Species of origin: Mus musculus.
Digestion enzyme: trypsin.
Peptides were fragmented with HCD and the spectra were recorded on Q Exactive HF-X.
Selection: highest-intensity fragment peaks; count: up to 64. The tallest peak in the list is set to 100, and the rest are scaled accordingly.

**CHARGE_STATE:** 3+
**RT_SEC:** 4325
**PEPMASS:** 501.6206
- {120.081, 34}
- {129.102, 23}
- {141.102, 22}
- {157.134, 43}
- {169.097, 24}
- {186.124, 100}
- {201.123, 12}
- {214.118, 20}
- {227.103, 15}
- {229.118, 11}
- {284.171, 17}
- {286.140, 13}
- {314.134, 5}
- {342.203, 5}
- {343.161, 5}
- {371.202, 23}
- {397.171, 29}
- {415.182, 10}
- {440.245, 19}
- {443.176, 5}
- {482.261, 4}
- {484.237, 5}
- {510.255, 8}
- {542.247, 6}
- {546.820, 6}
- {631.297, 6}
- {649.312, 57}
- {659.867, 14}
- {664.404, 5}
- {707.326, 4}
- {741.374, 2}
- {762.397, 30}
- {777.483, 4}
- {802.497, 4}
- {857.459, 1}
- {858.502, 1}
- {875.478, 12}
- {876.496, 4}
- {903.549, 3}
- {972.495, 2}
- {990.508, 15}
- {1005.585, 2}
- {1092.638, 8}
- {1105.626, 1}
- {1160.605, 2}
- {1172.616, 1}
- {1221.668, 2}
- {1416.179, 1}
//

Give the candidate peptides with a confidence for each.
ALPESEVLKLFEK
Est. probability: 99%

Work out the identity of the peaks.
y5: 664.404
y6: 777.483
y8: 1005.585
y9: 1092.638
y9^2: 546.820
y10: 1221.668
y11^2: 659.867
y11^3: 440.245
y1-18: 129.102
a2: 157.134
imm F: 120.081
Likely co-fragmented peptide: NVEGLDLLFMSHK (3+), giving b2 214.118, y2 284.171, b3 343.161, y3 371.202, y5 649.312, b7 741.374, y6 762.397, y7 875.478, y8 990.508